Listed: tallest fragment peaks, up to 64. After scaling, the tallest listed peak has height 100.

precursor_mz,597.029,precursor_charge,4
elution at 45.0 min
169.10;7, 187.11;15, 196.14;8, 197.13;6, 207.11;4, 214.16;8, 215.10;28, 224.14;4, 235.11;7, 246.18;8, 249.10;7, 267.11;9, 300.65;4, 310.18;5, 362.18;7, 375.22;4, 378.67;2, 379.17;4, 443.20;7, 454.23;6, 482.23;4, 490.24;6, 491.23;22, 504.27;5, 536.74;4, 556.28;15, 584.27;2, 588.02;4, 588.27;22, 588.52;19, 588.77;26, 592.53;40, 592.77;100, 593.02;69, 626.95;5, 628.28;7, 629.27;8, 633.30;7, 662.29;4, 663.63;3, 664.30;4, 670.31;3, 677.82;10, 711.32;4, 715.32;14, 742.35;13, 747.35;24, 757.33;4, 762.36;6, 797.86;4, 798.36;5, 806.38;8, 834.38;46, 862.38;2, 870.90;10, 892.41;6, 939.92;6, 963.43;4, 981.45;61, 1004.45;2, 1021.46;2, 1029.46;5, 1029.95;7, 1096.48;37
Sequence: QIHEHEQENELREQMSGYK
Certainty: highly likely
PTMs: none; Formula: C99H153N31O36S; From protein: Serine/threonine-protein kinase TAO3 (TAOK3, Q9H2K8); Organism: Homo sapiens; Neutral mass: 2384.087 Da
Assignments:
* 592.77 = parent-NH3++++
* 593.02 = parent-NH3++++ 13C
* 981.45 = y8-NH3
* 592.53 = parent-H2O++++
* 491.23 = b4-NH3
* 556.28 = y9++
* 715.32 = y17+++
* 742.35 = y12++
* 677.82 = y11++
* 870.90 = y14++
* 267.11 = internal HE
* 214.16 = a2
* 806.38 = y13++
* 249.10 = internal HE-H2O
* 1029.95 = b17-NH3++
* 443.20 = b7-NH3++
* 628.28 = b5-NH3
* 490.24 = b4-H2O
* 454.23 = y4
* 892.41 = b14-NH3++
* 310.18 = y2
* 1029.46 = b17-H2O++
* 797.86 = y13-NH3++
* 536.74 = y17++++
* 757.33 = b6-NH3
* 224.14 = b2-H2O
* 379.17 = b6-NH3++
* 378.67 = b6-H2O++
* 862.38 = y14-NH3++

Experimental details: Taxon: Homo sapiens. Experimental condition: material: peripheral blood mononuclear cell nuclear extract; treatment: none (nuclear proteome); extract: nuclear extract, FASP digest; method: label-free, SAX fractionation; fraction: SAX pH 5. For digestion, trypsin was used. Fragmentation: HCD.